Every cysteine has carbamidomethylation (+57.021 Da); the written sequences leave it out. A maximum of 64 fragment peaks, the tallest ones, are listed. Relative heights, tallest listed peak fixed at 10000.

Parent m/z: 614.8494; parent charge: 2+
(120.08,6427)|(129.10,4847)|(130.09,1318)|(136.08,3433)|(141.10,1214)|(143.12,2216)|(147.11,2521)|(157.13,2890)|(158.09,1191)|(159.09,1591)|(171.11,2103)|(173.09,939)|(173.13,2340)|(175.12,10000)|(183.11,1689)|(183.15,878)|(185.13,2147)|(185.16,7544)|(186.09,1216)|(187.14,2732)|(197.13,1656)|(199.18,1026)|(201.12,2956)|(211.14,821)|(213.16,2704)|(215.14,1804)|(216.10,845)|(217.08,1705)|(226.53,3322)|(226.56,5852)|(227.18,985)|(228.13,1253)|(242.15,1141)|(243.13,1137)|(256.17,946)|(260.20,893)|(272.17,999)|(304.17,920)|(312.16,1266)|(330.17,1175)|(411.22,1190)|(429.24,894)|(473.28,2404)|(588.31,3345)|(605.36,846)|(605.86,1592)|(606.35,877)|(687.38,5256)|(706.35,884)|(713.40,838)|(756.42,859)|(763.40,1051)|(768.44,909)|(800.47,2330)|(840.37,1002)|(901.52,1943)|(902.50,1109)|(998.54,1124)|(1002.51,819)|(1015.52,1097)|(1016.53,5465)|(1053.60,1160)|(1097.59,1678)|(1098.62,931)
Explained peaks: y1 (175.12), y5 (473.28), y6 (588.31), y7 (687.38), y8 (800.47), y9 (901.52), y10 (1016.53), b2 (213.16), b4 (429.24), b7 (756.42), y1-NH3 (158.09), y10-H2O (998.54), b4-H2O (411.22), a2 (185.16), precursor-NH3²⁺ (606.35), int. AGV (228.13), int. LDT-H2O (312.16), int. LDT (330.17)
Match: VLDTLVDAGVAR (99%)
Mass error: +1.6 ppm; Bonds covered: 7 of 11; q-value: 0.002; Cleavage: one end was not made by the enzyme; Order not shown by the fragments: V1-L2, A8-A11

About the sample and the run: Proteins were proteolysed with trypsin. Acquisition was done on Orbitrap Exploris 480.